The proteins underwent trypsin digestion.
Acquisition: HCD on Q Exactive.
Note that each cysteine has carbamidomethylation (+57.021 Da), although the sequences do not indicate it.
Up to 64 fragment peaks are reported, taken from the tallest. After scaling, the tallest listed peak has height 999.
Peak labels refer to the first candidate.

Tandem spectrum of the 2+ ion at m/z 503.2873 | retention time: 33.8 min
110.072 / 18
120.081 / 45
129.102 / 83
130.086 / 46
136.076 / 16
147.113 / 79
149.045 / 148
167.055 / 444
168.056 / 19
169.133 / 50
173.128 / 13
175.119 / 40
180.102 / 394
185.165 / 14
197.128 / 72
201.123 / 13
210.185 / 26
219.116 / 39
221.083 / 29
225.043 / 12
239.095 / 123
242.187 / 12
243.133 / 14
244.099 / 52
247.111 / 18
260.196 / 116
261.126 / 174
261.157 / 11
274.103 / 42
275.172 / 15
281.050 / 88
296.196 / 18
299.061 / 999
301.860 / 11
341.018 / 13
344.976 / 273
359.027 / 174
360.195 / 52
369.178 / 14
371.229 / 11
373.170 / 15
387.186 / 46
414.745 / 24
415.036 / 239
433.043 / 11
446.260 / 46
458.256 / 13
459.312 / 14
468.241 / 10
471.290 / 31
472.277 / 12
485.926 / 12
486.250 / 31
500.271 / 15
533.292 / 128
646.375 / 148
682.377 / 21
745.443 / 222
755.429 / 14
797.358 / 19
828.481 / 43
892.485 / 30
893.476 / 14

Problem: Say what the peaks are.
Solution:
  129.102 y1-H2O
  130.086 y1-NH3
  147.113 y1
  197.128 b2-CH4SO
  242.187 y2-H2O
  260.196 y2
  261.126 b2
  274.103 internal SGE
  296.196 b3-CH4SO
  360.195 b3
  371.229 y3-H2O
  387.186 internal LSGE
  446.260 y4
  533.292 y5
  646.375 y6
  682.377 b7-CH4SO
  745.443 y7
  828.481 y8-CH4SO
  892.485 y8

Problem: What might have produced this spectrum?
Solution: {"LM(ox)VLSGELK": 0.99}

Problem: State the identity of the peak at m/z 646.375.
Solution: Identity of m/z 646.375: y6 - the last 6 residues (LSGELK), charge 1+.

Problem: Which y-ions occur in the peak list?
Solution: y1, y2, y4, y5, y6, y7 and y8.

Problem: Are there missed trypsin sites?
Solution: No.